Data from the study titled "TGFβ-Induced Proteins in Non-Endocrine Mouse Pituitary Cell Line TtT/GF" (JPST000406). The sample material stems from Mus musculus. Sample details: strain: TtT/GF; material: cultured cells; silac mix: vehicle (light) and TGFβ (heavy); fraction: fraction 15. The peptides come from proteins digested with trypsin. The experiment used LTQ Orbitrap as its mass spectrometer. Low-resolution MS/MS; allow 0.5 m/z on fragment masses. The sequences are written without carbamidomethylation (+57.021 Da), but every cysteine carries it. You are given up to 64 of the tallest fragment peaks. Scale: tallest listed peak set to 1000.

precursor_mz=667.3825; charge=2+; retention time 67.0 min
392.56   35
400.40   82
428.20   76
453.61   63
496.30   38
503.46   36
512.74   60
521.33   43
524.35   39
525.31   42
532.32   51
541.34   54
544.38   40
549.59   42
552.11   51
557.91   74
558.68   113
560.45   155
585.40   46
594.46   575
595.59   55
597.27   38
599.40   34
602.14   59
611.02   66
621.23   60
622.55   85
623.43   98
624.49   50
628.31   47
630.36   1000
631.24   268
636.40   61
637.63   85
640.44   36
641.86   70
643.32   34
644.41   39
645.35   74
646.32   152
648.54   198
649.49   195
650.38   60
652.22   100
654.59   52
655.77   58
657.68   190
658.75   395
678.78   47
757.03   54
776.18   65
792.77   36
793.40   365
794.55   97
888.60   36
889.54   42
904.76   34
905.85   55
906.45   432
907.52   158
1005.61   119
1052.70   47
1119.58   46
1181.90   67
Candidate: LTNVLFNHLEK[Label:13C(6)]
Est. probability: 0.99
Monoisotopic mass: 1332.7497 Da
Precursor mass error: +0.5 ppm
Bonds covered: 7 of 10
Protein: RNA polymerase II-associated protein 3 (Rpap3, Q9D706)
Location: 633-643
Taxon: Mus musculus
Observed mass: 1332.750 Da
Peak identities: {"428.20": "b4", "524.35": "b5-NH3", "532.32": "y4", "541.34": "b5", "560.45": "y9(2+)", "628.31": "y5-H2O", "646.32": "y5", "658.75": "precursor-H2O(2+)", "793.40": "y6", "794.55": "y6 13C", "889.54": "y7-NH3", "906.45": "y7", "907.52": "y7 13C", "1005.61": "y8", "1052.70": "b9", "1119.58": "y9"}